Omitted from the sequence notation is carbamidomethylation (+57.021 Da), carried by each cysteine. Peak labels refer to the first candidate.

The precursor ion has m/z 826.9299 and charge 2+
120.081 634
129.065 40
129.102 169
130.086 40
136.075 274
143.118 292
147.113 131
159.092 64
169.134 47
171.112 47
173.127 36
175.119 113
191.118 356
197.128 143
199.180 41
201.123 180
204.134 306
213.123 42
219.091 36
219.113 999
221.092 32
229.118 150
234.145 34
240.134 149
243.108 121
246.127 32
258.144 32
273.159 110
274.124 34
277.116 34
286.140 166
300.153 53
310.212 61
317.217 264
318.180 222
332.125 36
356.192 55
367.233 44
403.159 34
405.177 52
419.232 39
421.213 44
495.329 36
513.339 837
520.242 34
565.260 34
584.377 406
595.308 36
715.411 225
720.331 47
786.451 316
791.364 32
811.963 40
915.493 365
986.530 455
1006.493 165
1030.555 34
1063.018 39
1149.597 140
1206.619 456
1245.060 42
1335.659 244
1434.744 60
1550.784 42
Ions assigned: y1+ = 147.113; y2+ = 204.134; y3+ = 317.217; y5+ = 513.339; y6+ = 584.377; y7+ = 715.411; y8+ = 786.451; y9+ = 915.493; y10+ = 986.530; y11+ = 1149.597; y12+ = 1206.619; y13+ = 1335.659; b2+ = 219.113; b3+ = 318.180; y1-H2O+ = 129.102; y1-NH3+ = 130.086; b7-H2O+ = 720.331; a2+ = 191.118; internal AV-CO = 143.118; internal PV-CO = 169.134; internal AV = 171.112; internal PV = 197.128; internal VE-CO = 201.123; internal GY = 221.092; internal VE = 229.118; internal AMA = 274.124; internal VEG = 286.140; internal AVE = 300.153; internal PVL = 310.212; internal EAM = 332.125; internal PVLG = 367.233; imm F = 120.081; imm Y = 136.075
Likeliest peptide: FAVEGYAEAMAPVLGK (prob. 90%)
Modifications: none | Monoisotopic mass: 1651.8280 Da | Error: +10.4 ppm | Matched intensity: 83% | Order not fixed by the main ion series: F1-A2, P12-V13

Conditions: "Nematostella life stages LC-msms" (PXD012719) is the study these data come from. The sample was obtained from Nematostella vectensis. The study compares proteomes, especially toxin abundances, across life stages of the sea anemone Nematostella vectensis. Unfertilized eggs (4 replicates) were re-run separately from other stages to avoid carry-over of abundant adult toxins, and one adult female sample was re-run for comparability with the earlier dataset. Digested with trypsin. Run on Q Exactive, fragmented with HCD.